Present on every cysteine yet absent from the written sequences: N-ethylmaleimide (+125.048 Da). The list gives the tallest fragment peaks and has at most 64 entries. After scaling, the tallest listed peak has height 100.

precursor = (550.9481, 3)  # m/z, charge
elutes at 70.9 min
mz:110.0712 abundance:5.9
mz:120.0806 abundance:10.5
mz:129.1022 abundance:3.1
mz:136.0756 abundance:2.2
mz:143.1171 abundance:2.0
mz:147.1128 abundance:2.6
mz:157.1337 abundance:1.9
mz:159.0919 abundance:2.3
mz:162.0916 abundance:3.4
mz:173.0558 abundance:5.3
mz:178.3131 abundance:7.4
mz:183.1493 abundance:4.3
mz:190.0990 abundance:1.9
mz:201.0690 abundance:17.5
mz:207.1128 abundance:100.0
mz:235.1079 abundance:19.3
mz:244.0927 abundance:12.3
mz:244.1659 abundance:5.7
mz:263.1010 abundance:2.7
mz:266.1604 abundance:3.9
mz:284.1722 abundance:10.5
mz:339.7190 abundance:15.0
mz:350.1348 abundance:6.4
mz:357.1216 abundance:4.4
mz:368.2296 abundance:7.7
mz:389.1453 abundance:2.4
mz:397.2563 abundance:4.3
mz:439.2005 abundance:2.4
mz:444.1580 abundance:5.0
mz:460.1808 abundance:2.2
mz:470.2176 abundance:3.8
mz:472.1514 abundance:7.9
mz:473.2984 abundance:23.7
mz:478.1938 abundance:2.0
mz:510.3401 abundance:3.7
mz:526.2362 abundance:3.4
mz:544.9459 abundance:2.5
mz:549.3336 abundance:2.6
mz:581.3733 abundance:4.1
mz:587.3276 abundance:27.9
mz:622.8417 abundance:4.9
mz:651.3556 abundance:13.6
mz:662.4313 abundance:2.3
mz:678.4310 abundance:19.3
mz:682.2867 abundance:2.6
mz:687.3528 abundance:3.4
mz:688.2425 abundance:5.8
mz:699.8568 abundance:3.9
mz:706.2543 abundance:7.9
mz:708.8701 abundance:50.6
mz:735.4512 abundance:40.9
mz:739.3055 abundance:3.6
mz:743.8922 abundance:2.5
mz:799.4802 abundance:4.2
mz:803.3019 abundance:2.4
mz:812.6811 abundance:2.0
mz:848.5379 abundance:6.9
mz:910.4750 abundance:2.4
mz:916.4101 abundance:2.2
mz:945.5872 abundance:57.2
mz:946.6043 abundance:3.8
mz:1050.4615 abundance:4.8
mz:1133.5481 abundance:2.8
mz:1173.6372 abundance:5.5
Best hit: SFDGACPLGPALIHK
Assignment confidence: near certain
Next best: none in contention
Formula: C75H115N19O21S; Calculated monoisotopic mass: 1649.8236 Da; Precursor mass error: -0.7 ppm; Share of listed intensity explained: 83%; Bond coverage: 13 of 14; Order taken from the database: S1-F2
Explained peaks:
mz:110.0712 abundance:5.9 ann:Imm-H
mz:120.0806 abundance:10.5 ann:Imm-F
mz:129.1022 abundance:3.1 ann:y1-H2O
mz:136.0756 abundance:2.2 ann:?
mz:143.1171 abundance:2.0 ann:?
mz:147.1128 abundance:2.6 ann:y1
mz:157.1337 abundance:1.9 ann:?
mz:159.0919 abundance:2.3 ann:?
mz:162.0916 abundance:3.4 ann:?
mz:173.0558 abundance:5.3 ann:internal DG
mz:178.3131 abundance:7.4 ann:?
mz:183.1493 abundance:4.3 ann:?
mz:190.0990 abundance:1.9 ann:?
mz:201.0690 abundance:17.5 ann:?
mz:207.1128 abundance:100.0 ann:a2
mz:235.1079 abundance:19.3 ann:b2
mz:244.0927 abundance:12.3 ann:internal DGA
mz:244.1659 abundance:5.7 ann:?
mz:263.1010 abundance:2.7 ann:internal FD
mz:266.1604 abundance:3.9 ann:y2-H2O
mz:284.1722 abundance:10.5 ann:y2
mz:339.7190 abundance:15.0 ann:y6²⁺
mz:350.1348 abundance:6.4 ann:b3
mz:357.1216 abundance:4.4 ann:internal GAC
mz:368.2296 abundance:7.7 ann:y7²⁺
mz:389.1453 abundance:2.4 ann:b4-H2O
mz:397.2563 abundance:4.3 ann:y3
mz:439.2005 abundance:2.4 ann:internal CPL
mz:444.1580 abundance:5.0 ann:?
mz:460.1808 abundance:2.2 ann:b5-H2O
mz:470.2176 abundance:3.8 ann:?
mz:472.1514 abundance:7.9 ann:internal DGAC
mz:473.2984 abundance:23.7 ann:y9²⁺
mz:478.1938 abundance:2.0 ann:b5
mz:510.3401 abundance:3.7 ann:y4
mz:526.2362 abundance:3.4 ann:?
mz:544.9459 abundance:2.5 ann:precursor-H2O³⁺
mz:549.3336 abundance:2.6 ann:?
mz:581.3733 abundance:4.1 ann:y5
mz:587.3276 abundance:27.9 ann:y10²⁺
mz:622.8417 abundance:4.9 ann:y11²⁺
mz:651.3556 abundance:13.6 ann:y12²⁺
mz:662.4313 abundance:2.3 ann:?
mz:678.4310 abundance:19.3 ann:y6
mz:682.2867 abundance:2.6 ann:?
mz:687.3528 abundance:3.4 ann:?
mz:688.2425 abundance:5.8 ann:b6-H2O
mz:699.8568 abundance:3.9 ann:?
mz:706.2543 abundance:7.9 ann:b6
mz:708.8701 abundance:50.6 ann:y13²⁺
mz:735.4512 abundance:40.9 ann:y7
mz:739.3055 abundance:3.6 ann:?
mz:743.8922 abundance:2.5 ann:?
mz:799.4802 abundance:4.2 ann:?
mz:803.3019 abundance:2.4 ann:b7
mz:812.6811 abundance:2.0 ann:?
mz:848.5379 abundance:6.9 ann:y8
mz:910.4750 abundance:2.4 ann:?
mz:916.4101 abundance:2.2 ann:?
mz:945.5872 abundance:57.2 ann:y9
mz:946.6043 abundance:3.8 ann:?
mz:1050.4615 abundance:4.8 ann:?
mz:1133.5481 abundance:2.8 ann:?
mz:1173.6372 abundance:5.5 ann:y10

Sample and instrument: Species in the dataset: Yarrowia lipolytica and Rhodotorula toruloides. Experimental condition: strain: IFO0880; material: cells; method: label-free data-dependent acquisition, Orbitrap Fusion Lumos. Peptides were generated by digestion with trypsin. Fragmented by HCD.